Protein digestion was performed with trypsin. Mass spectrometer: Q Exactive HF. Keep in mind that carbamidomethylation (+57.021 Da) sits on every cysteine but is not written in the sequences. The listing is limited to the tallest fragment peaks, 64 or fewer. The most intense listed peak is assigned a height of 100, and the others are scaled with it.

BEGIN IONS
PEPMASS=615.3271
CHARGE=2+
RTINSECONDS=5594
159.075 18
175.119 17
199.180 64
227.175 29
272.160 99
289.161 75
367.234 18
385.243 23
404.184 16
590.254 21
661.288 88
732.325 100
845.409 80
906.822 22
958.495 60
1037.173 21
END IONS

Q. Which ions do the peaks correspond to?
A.
175.119  y1
289.161  y2
404.184  y3
590.254  y5
661.288  y6
732.325  y7
845.409  y8
958.495  y9
159.075  b2
272.160  b3
385.243  b4
367.234  b4-H2O
199.180  internal II-CO
227.175  internal II

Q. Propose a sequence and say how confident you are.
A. SAIILAAADDNR
Match confidence: 99%
Competing matches: n/a

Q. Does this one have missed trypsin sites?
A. None.

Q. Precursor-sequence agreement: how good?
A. The theoretical value, m/z 615.3279, yields a relative error of -1.2 ppm.

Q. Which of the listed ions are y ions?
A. y1, y2, y3, y5, y6, y7, y8 and y9.